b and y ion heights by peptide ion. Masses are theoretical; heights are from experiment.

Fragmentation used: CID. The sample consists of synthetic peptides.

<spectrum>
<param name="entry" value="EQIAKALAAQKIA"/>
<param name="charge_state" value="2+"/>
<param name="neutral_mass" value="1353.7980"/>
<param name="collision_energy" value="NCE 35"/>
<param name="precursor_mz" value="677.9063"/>
<mass_to_charge>1225.763 1152.674 1097.704 1024.579 984.620 913.583 896.520 825.483 785.488 754.446 714.451 641.362 633.382 613.385 601.367 576.840 570.325 549.356 530.330 512.793 459.293 457.295 448.764 442.230 413.245 371.193 331.234 258.108</mass_to_charge>
<RelativeIntensity>0.130 0.090 0.070 0.360 0.120 0.140 0.240 0.180 0.150 0.160 0.070 0.090 1.000 0.240 0.170 0.180 0.050 0.060 0.140 0.120 0.060 0.020 0.130 0.080 0.010 0.060 0.100 0.090</RelativeIntensity>
<ion>"y12" "b11" "y11" "b10" "y10" "y9" "b9" "b8" "y8" "b7" "y7" "b6" "b12^2" "y12^2" "y6" "b11^2" "b5" "y11^2" "y5" "b10^2" "y4" "y9^2" "b9^2" "b4" "b8^2" "b3" "y3" "b2"</ion>
</spectrum>

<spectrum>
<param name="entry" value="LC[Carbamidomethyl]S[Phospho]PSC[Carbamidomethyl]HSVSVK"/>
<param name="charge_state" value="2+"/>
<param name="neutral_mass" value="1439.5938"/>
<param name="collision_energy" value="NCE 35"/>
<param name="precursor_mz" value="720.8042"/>
<mass_to_charge>1108.395 1000.488 816.403 664.262 656.373 625.205 598.217 584.247 538.173 519.314 500.748 441.120 432.282 408.705 333.213 274.122</mass_to_charge>
<RelativeIntensity>0.010 0.090 0.010 0.020 1.000 0.010 0.010 0.020 0.010 0.020 0.070 0.030 0.010 0.010 0.020 0.010</RelativeIntensity>
<ion>"b9" "y9" "y7" "y11^2" "y6" "b5" "b10^2" "y10^2" "b4" "y5" "y9^2" "b3" "y4" "y7^2" "y3" "b2"</ion>
</spectrum>

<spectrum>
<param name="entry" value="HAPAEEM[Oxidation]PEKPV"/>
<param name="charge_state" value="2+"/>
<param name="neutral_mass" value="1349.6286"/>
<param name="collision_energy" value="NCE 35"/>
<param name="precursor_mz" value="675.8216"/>
<mass_to_charge>1213.577 1142.540 1136.504 1008.409 845.407 782.314 716.365 635.278 617.282 607.292 571.774 569.329 568.756 506.236 487.729 377.193 343.234 215.139 209.103</mass_to_charge>
<RelativeIntensity>0.030 1.000 0.290 0.210 0.030 0.280 0.040 0.100 0.080 0.110 0.080 0.100 0.030 0.040 0.020 0.020 0.020 0.100 0.220</RelativeIntensity>
<ion>"y11" "y10" "b10" "b9" "y7" "b7" "y6" "b6" "b11^2" "y11^2" "y10^2" "y5" "b10^2" "b5" "y8^2" "b4" "y3" "y2" "b2"</ion>
</spectrum>

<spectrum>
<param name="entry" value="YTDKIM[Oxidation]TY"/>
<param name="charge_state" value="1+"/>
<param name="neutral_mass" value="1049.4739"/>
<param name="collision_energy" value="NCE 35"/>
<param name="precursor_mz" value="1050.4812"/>
<mass_to_charge>887.418 869.407 786.370 768.360 671.343 621.324 543.248 508.240 430.164 380.145</mass_to_charge>
<RelativeIntensity>0.080 0.690 0.210 0.610 0.140 1.000 0.020 0.330 0.010 0.040</RelativeIntensity>
<ion>"y7" "b7" "y6" "b6" "y5" "b5" "y4" "b4" "y3" "b3"</ion>
</spectrum>

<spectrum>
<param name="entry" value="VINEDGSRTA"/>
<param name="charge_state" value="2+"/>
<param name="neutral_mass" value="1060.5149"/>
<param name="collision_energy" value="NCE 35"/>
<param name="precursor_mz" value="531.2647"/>
<mass_to_charge>962.454 871.427 849.370 735.327 715.326 606.284 571.272 491.257 486.741 481.731 456.245 436.217 434.236 425.188 347.204 327.203 246.132 213.160 191.103</mass_to_charge>
<RelativeIntensity>0.048 0.250 1.000 0.143 0.060 0.274 0.179 0.310 0.607 0.202 0.286 0.155 0.119 0.322 0.155 0.036 0.024 0.262 0.107</RelativeIntensity>
<ion>"y9" "b8" "y8" "y7" "b7" "y6" "b5" "y5" "b9^2" "y9^2" "b4" "b8^2" "y4" "y8^2" "y3" "b3" "y5^2" "b2" "y2"</ion>
</spectrum>

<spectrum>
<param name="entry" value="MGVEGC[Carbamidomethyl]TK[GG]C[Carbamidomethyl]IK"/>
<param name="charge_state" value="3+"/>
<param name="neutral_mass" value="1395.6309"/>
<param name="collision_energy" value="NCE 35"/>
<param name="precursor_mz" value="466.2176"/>
<mass_to_charge>980.465 763.413 662.365 633.302 625.770 604.792 569.228 555.258 490.736 420.228 417.180 382.210 331.686 288.138 260.197 189.069 147.113</mass_to_charge>
<RelativeIntensity>0.010 0.020 0.020 1.000 0.020 0.200 0.010 0.070 0.060 0.040 0.030 0.020 0.010 0.030 0.010 0.030 0.010</RelativeIntensity>
<ion>"y7" "y5" "y4" "y10^2" "b10^2" "y9^2" "b9^2" "y8^2" "y7^2" "y3" "b4" "y5^2" "y4^2" "b3" "y2" "b2" "y1"</ion>
</spectrum>

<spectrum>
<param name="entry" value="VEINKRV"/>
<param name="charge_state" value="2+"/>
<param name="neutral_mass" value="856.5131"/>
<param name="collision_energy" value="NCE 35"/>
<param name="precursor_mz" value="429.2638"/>
<mass_to_charge>758.452 740.441 629.409 516.325 456.245 402.282 379.730 370.724 342.202 315.208 274.187 229.118</mass_to_charge>
<RelativeIntensity>0.050 0.100 0.530 0.230 0.010 0.060 1.000 0.360 0.030 0.330 0.040 0.280</RelativeIntensity>
<ion>"y6" "b6" "y5" "y4" "b4" "y3" "y6^2" "b6^2" "b3" "y5^2" "y2" "b2"</ion>
</spectrum>

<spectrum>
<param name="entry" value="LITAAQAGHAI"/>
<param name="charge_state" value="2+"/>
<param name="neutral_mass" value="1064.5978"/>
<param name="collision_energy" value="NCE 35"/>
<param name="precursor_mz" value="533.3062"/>
<mass_to_charge>952.521 934.510 863.473 839.437 738.389 726.414 669.393 667.352 598.356 596.315 476.764 470.297 468.257 432.240 420.222 399.260 397.219 340.198 328.223 227.175 203.139</mass_to_charge>
<RelativeIntensity>0.010 0.040 0.040 1.000 0.160 0.070 0.130 0.210 0.090 0.140 0.050 0.110 0.330 0.030 0.170 0.040 0.180 0.080 0.070 0.180 0.020</RelativeIntensity>
<ion>"y10" "b10" "b9" "y9" "y8" "b8" "b7" "y7" "b6" "y6" "y10^2" "b5" "y5" "b9^2" "y9^2" "b4" "y4" "y3" "b3" "b2" "y2"</ion>
</spectrum>

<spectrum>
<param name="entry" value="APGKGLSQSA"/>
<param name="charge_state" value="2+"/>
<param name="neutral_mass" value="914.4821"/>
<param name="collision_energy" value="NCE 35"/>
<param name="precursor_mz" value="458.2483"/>
<mass_to_charge>844.452 826.442 747.400 739.410 611.351 562.283 524.319 422.730 413.725 411.235 392.178 374.203 370.208 354.214 306.179 305.146 177.087 169.097</mass_to_charge>
<RelativeIntensity>0.044 0.033 0.211 0.256 0.144 0.044 0.322 1.000 0.355 0.044 0.233 0.067 0.044 0.067 0.011 0.056 0.133 0.033</RelativeIntensity>
<ion>"y9" "b9" "y8" "b8" "b7" "y6" "b6" "y9^2" "b9^2" "b5" "y4" "y8^2" "b8^2" "b4" "b7^2" "y3" "y2" "b2"</ion>
</spectrum>

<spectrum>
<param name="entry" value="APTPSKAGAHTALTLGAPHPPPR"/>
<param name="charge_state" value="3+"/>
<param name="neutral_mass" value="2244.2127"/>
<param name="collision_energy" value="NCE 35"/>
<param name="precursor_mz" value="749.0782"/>
<mass_to_charge>1545.838 1417.780 1327.748 1226.700 1155.663 1090.564 1087.595 1042.579 1039.069 1036.058 988.545 987.531 941.532 940.018 939.005 918.479 896.502 890.479 832.455 828.448 821.949 796.936 781.420 773.423 771.426 768.426 737.904 732.907 710.383 709.394 700.389 664.378 653.362 652.852 613.854 603.336 602.328 582.325 578.335 545.786 521.793 510.267 471.269 466.277 459.743 454.230 414.727 391.214 386.217 369.224 367.198 355.695 350.698 327.184 302.172 272.172 270.145</mass_to_charge>
<RelativeIntensity>0.025 0.025 0.025 0.049 0.148 0.025 0.037 0.210 0.210 0.111 0.642 0.012 0.185 0.136 0.111 0.037 0.049 0.593 0.247 0.519 0.025 0.074 0.025 0.358 0.148 0.123 0.469 0.296 0.086 0.346 1.000 0.111 0.321 0.148 0.049 0.161 0.198 0.049 0.074 0.148 0.062 0.037 0.074 0.519 0.037 0.037 0.062 0.037 0.012 0.074 0.012 0.025 0.074 0.025 0.025 0.025 0.037</RelativeIntensity>
<ion>"b17" "b15" "y13" "y12" "y11" "b12" "y22^2" "y10" "y21^2" "b22^2" "y20^2" "b21^2" "y9" "y19^2" "b20^2" "b10" "y18^2" "b19^2" "y17^2" "y8" "b18^2" "y16^2" "b9" "b17^2" "y7" "y15^2" "b16^2" "y14^2" "b8" "b15^2" "y6" "y13^2" "b7" "b14^2" "y12^2" "y5" "b13^2" "b6" "y11^2" "b12^2" "y10^2" "b11^2" "y9^2" "y4" "b10^2" "b5" "y8^2" "b9^2" "y7^2" "y3" "b4" "b8^2" "y6^2" "b7^2" "y5^2" "y2" "b3"</ion>
</spectrum>

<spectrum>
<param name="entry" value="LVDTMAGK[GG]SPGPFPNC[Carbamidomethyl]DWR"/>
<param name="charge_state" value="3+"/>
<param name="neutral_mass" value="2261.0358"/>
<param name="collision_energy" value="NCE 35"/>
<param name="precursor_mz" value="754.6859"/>
<mass_to_charge>1415.699 1332.579 1245.547 1171.578 1148.494 1091.473 1074.983 1044.469 1025.449 1017.503 994.420 967.935 951.430 930.471 917.412 893.916 851.891 847.352 816.373 787.862 708.353 688.333 666.793 636.256 631.312 623.277 586.292 574.751 560.275 557.782 546.240 497.714 476.225 429.234 424.179 361.198 328.187</mass_to_charge>
<RelativeIntensity>0.020 0.010 0.030 0.020 0.010 0.030 0.020 0.010 0.350 0.180 0.020 0.090 0.060 0.280 0.300 0.020 0.600 0.170 1.000 0.130 0.050 0.070 0.560 0.020 0.190 0.410 0.030 0.030 0.190 0.020 0.080 0.020 0.010 0.060 0.050 0.190 0.060</RelativeIntensity>
<ion>"b13" "y11" "y10" "b11" "y9" "y8" "y18^2" "b18^2" "y17^2" "b9" "y7" "y16^2" "b17^2" "b8" "y15^2" "b16^2" "y14^2" "y6" "y13^2" "y12^2" "b13^2" "b7" "y11^2" "y4" "b6" "y10^2" "b11^2" "y9^2" "b5" "b10^2" "y8^2" "y7^2" "y3" "b4" "y6^2" "y2" "b3"</ion>
</spectrum>

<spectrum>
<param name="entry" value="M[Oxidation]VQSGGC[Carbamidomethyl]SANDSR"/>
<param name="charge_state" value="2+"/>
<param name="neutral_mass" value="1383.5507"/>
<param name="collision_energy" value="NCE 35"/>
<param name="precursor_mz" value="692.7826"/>
<mass_to_charge>1237.523 1210.446 1138.454 1123.414 1010.396 1008.387 923.364 894.344 866.342 823.307 809.321 736.275 649.290 576.245 569.731 562.258 519.223 491.221 462.202 377.178 375.170 325.149 262.151 247.111</mass_to_charge>
<RelativeIntensity>0.010 0.030 0.330 0.290 1.000 0.060 0.760 0.090 0.340 0.040 0.180 0.090 0.390 0.040 0.210 0.170 0.060 0.290 0.180 0.100 0.420 0.010 0.250 0.170</RelativeIntensity>
<ion>"y12" "b12" "y11" "b11" "y10" "b10" "y9" "b9" "y8" "b8" "y7" "b7" "y6" "b6" "y11^2" "y5" "b5" "y4" "b4" "y3" "b3" "y6^2" "y2" "b2"</ion>
</spectrum>

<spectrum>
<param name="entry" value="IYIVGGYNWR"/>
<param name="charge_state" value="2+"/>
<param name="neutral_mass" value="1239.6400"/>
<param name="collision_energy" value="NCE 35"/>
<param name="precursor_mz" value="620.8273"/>
<mass_to_charge>1127.563 1066.536 964.500 880.456 851.416 766.413 752.347 695.326 638.305 603.350 564.285 546.329 489.307 482.754 475.241 390.239 376.677 361.198 348.167 277.155</mass_to_charge>
<RelativeIntensity>0.010 0.010 0.260 0.020 0.390 0.030 0.660 0.190 0.050 0.180 0.070 0.110 1.000 0.090 0.050 0.280 0.040 0.030 0.030 0.350</RelativeIntensity>
<ion>"y9" "b9" "y8" "b8" "y7" "b7" "y6" "y5" "y4" "b6" "y9^2" "b5" "b4" "y8^2" "y3" "b3" "y6^2" "y2" "y5^2" "b2"</ion>
</spectrum>

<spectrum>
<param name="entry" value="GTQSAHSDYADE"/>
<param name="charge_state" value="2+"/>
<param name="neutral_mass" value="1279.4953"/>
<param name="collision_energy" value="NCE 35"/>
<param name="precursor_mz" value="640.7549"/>
<mass_to_charge>1133.449 1018.422 994.375 947.385 907.343 836.306 784.322 699.247 612.215 582.263 567.228 561.720 509.715 497.188 474.196 445.204 374.167 334.124 263.087</mass_to_charge>
<RelativeIntensity>0.230 0.770 0.050 0.250 0.020 0.030 0.090 0.050 0.040 0.060 1.000 0.080 0.030 0.070 0.060 0.010 0.020 0.050 0.300</RelativeIntensity>
<ion>"b11" "b10" "y9" "b9" "y8" "y7" "b8" "y6" "y5" "b6" "b11^2" "y10^2" "b10^2" "y4" "b9^2" "b5" "b4" "y3" "y2"</ion>
</spectrum>